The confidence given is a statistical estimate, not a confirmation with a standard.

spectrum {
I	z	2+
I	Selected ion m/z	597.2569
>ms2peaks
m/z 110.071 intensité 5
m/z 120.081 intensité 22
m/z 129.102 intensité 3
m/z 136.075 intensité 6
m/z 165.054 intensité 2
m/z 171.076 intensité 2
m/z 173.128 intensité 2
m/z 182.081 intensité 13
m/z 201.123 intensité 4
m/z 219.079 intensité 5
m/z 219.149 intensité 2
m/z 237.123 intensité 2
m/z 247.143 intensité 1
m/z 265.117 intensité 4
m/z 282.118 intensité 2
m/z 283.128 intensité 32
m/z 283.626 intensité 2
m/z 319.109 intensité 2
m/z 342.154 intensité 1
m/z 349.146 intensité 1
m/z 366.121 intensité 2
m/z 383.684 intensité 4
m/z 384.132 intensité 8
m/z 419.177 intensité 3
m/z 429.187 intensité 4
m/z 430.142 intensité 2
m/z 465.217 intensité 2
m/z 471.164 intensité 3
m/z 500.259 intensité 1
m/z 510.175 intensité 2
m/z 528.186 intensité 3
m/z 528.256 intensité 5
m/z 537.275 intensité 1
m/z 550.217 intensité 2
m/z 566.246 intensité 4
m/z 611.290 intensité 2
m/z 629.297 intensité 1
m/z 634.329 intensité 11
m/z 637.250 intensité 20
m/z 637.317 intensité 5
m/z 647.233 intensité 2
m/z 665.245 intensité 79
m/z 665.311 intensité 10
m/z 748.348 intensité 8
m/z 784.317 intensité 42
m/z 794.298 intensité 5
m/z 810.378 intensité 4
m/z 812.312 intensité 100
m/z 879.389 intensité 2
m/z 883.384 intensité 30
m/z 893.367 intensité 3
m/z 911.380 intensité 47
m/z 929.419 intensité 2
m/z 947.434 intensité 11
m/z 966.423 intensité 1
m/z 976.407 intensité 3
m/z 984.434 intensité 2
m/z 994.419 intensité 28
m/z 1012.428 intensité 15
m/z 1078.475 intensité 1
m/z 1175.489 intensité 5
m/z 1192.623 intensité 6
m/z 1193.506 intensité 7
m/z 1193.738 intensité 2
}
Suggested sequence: DMHSGHFVTY
ID confidence: confident
Mods: none | Mass error: +1.8 ppm | Intensity explained: 85% | Cleavages seen: 9 of 9 | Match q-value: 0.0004 | Neutral mass: 1192.499 Da
Labelled peaks: {"812.312": "b7", "665.245": "b6", "911.380": "b8", "784.317": "a7", "283.128": "y2", "883.384": "a8", "994.419": "b9-H2O", "120.081": "F immonium", "637.250": "a6", "1012.428": "b9", "182.081": "y1", "947.434": "y8", "384.132": "b3", "1193.506": "precursor", "136.075": "Y immonium", "110.071": "H immonium", "794.298": "b7-H2O", "219.079": "a2", "201.123": "int(VT)", "429.187": "int(SGHF)", "810.378": "y7", "265.117": "y2-H2O", "471.164": "b4", "893.367": "b8-H2O", "528.186": "b5", "419.177": "int(HSGH)", "647.233": "b6-H2O", "366.121": "b3-H2O", "282.118": "int(HSG)", "173.128": "int(VT-CO)", "984.434": "a9", "219.149": "int(FV-CO)", "465.217": "y8-H2O++", "929.419": "y8-H2O", "510.175": "b5-H2O", "247.143": "int(FV)", "342.154": "int(GHF)", "1078.475": "y9"}

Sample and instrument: The study looks for mycobacterial peptides presented by HLA molecules on THP-1 macrophages infected with BCG, to find new tuberculosis vaccine antigens. HLA class I (W6/32) peptides were eluted from infected cells under several conditions (live or heat-killed BCG, with or without IFN-gamma plus anti-IL10, harvested at 1 or 7 days). Each sample was split into two HPLC fraction pools. Enzyme: none (no digestion step). Data were collected on Orbitrap Fusion Lumos.